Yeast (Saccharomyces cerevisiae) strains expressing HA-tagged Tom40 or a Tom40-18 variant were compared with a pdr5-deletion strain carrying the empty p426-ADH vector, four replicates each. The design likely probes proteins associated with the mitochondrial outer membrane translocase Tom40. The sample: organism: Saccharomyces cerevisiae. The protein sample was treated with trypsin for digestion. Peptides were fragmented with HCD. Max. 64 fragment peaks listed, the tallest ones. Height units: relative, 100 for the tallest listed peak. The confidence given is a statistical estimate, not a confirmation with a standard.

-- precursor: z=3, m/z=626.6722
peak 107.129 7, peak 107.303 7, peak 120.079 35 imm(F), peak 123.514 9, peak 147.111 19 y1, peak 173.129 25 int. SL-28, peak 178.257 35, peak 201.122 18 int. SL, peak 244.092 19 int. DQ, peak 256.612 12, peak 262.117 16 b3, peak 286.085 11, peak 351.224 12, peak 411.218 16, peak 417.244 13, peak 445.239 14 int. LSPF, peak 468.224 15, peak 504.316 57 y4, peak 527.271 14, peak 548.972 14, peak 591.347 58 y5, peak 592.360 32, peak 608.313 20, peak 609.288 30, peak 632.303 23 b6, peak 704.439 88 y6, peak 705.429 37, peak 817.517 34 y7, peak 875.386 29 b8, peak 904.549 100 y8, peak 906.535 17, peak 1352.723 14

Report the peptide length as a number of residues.
It has 17 residues.

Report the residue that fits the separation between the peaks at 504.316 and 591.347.
The gap amounts to 87.031; the matching residue is serine (S) at residue mass 87.032.

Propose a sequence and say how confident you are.
GGFQELDQVSLLSPFLK, probability 99%